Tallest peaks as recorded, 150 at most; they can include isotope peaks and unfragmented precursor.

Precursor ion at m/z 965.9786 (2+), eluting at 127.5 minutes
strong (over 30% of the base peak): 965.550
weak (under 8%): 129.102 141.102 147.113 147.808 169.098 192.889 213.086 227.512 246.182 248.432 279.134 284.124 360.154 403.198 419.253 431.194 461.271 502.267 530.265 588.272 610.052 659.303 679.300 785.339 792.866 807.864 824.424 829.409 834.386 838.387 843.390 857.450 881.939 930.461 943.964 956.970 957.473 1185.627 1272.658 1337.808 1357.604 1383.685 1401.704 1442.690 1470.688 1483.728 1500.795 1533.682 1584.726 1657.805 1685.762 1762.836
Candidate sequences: not identified

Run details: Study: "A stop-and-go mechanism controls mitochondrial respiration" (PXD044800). The sample was sourced from Saccharomyces cerevisiae. Sample details: material: mitochondria. Protein digestion was performed with trypsin. Instrument of acquisition: Orbitrap Exploris 480.